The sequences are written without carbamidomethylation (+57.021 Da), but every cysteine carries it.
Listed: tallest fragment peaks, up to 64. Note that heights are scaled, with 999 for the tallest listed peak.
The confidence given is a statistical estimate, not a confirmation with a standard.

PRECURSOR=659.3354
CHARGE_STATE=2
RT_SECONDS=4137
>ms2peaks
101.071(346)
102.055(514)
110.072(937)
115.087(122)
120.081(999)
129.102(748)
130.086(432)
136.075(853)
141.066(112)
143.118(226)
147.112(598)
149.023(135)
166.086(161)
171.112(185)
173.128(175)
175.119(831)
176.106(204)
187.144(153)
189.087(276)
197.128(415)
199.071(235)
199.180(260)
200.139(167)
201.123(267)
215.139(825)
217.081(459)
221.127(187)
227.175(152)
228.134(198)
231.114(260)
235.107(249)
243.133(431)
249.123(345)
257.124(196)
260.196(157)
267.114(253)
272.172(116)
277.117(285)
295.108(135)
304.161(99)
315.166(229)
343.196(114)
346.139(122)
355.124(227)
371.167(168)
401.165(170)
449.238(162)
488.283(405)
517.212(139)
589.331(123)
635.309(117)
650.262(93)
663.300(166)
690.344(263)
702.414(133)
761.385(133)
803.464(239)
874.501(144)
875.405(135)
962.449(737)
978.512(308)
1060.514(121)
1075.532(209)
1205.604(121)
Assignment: ELISNASDAIER (confidence 95%)
Mods: none | Elemental formula: C54H92N16O22 | Mass error: -0.7 ppm | Intensity explained: 26% | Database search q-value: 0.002 | Order taken from the database: E1-L2, S7-D8, A9-I10
Peak assignments:
y_1 175.119
y_2 304.161
y_4 488.283
y_6 690.344
y_7 761.385
y_8 875.405
y_9 962.449
y_10 1075.532
b_2 243.133
a_1 102.055
a_2 215.139
internal-ISN 315.166

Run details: Source organism: Schistosoma mansoni. enzyme=trypsin.